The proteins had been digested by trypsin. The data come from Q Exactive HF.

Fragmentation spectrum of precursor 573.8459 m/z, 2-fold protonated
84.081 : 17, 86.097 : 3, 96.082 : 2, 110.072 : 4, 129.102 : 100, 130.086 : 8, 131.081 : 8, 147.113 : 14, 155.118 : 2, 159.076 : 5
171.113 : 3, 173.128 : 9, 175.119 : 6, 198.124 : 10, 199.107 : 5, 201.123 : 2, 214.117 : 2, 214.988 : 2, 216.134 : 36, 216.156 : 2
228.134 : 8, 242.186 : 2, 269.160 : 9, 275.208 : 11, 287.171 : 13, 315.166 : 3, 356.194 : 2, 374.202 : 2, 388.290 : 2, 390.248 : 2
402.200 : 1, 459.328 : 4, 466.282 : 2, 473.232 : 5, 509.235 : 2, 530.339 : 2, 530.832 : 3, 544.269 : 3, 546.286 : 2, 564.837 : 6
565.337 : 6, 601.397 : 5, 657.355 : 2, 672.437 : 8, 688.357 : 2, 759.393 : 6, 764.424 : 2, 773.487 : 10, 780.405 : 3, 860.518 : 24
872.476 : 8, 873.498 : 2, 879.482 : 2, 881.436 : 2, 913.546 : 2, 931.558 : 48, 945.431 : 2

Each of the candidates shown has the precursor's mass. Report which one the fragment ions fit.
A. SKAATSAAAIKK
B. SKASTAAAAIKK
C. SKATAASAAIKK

Option B. Totals of matched b and y ions: 15 for A, 17 for B and 13 for C.

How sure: 0.99
Fragment ions: 147.113 -> y1; 275.208 -> y2; 388.290 -> y3; 459.328 -> y4; 601.397 -> y6; 672.437 -> y7; 773.487 -> y8; 860.518 -> y9; 931.558 -> y10; 466.282 -> y10²⁺; 216.134 -> b2; 287.171 -> b3; 374.202 -> b4; 546.286 -> b6; 688.357 -> b8; 759.393 -> b9; 872.476 -> b10; 129.102 -> y1-H2O; 130.086 -> y1-NH3; 913.546 -> y10-H2O; 198.124 -> b2-H2O; 199.107 -> b2-NH3; 269.160 -> b3-H2O; 356.194 -> b4-H2O; 564.837 -> prec-H2O²⁺; 565.337 -> prec-NH3²⁺; 131.081 -> internal AS-CO; 159.076 -> internal AS; 214.117 -> internal AAA; 242.186 -> internal IK; 315.166 -> internal TAAA; 84.081 -> Imm-K-NH3; 86.097 -> Imm-L/I